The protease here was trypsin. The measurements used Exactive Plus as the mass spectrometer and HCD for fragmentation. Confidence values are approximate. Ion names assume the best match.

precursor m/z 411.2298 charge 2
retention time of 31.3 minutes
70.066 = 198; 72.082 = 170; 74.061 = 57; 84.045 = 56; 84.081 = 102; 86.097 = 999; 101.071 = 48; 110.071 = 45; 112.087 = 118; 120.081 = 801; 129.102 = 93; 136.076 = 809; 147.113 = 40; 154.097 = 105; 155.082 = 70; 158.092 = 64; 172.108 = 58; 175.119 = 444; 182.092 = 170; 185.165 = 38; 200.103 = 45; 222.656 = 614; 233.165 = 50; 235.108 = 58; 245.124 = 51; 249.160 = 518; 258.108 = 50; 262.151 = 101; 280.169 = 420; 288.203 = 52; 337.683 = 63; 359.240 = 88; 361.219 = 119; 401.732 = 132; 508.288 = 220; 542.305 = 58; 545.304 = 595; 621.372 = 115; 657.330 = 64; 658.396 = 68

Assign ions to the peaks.
Imm-E-H2O = 84.045, Imm-L/I = 86.097, Imm-R-NH3 = 112.087, Imm-Y = 136.076, y1-NH3 = 158.092, y1 = 175.119, a2 = 249.160, int GEA = 258.108, y2 = 288.203, y3 = 359.240, y5 = 545.304

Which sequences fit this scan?
YIGEALR
Estimated probability: 99%
Also possible: none

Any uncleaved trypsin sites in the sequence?
None present.

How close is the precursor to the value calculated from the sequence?
Error +0.9 ppm vs. calculated m/z 411.2294.

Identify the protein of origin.
Phosphoglucomutase (Moth_0221, Q2RLY3), residues 319 to 325; number of other genes with the same peptide: 1.

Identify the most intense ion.
For m/z 86.097, the assignment is Imm-L/I: the immonium ion of leucine or isoleucine.